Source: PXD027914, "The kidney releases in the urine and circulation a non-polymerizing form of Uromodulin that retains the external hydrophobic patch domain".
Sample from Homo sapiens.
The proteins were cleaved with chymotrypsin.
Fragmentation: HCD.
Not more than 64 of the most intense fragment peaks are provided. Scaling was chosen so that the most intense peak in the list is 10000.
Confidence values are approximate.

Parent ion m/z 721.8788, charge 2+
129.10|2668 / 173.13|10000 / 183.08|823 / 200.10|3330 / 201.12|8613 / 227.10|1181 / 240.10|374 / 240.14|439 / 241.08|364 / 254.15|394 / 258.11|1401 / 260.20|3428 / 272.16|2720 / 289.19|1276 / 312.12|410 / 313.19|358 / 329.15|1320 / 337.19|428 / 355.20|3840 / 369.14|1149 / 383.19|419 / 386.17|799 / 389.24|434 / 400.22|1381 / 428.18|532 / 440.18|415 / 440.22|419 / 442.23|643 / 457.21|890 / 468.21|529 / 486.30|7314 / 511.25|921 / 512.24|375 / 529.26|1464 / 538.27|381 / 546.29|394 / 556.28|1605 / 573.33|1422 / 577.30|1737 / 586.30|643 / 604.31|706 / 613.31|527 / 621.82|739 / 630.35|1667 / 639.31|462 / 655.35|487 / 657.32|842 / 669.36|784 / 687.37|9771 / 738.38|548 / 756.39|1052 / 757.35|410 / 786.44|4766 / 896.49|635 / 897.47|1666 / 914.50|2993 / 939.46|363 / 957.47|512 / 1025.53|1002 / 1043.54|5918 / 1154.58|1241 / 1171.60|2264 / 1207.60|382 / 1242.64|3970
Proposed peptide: SLAQEQVGGSPEKL
Assignment confidence: 0.99
Not ruled out: none close
Explained intensity: 88%; Precursor neutral mass: 1441.743 Da; Order taken from the database: S1-L2, K13-L14
Fragment matches: {"173.13": "a2+", "200.10": "int. AQ", "201.12": "b2+", "227.10": "int. PE", "240.10": "int. QE-H2O", "254.15": "b3-H2O+", "258.11": "int. QE", "260.20": "y2+", "272.16": "b3+", "313.19": "int. LAQ", "329.15": "int. AQE", "337.19": "int. PEK-H2O", "355.20": "int. PEK", "383.19": "b4-NH3+", "386.17": "int. QEQ", "389.24": "y3+", "400.22": "b4+", "442.23": "int. LAQE", "457.21": "int. AQEQ", "486.30": "y4+", "511.25": "b5-H2O+", "512.24": "b5-NH3+", "529.26": "b5+", "573.33": "y5+", "577.30": "y11-H2O++", "586.30": "y11++", "613.31": "y12-NH3++", "621.82": "y12++", "630.35": "y6+", "639.31": "b6-H2O+", "657.32": "b6+", "669.36": "y7-H2O+", "687.37": "y7+", "738.38": "b7-H2O+", "756.39": "b7+", "786.44": "y8+", "896.49": "y9-H2O+", "897.47": "y9-NH3+", "914.50": "y9+", "939.46": "b10-H2O+", "957.47": "b10+", "1025.53": "y10-H2O+", "1043.54": "y10+", "1154.58": "y11-NH3+", "1171.60": "y11+", "1242.64": "y12+"}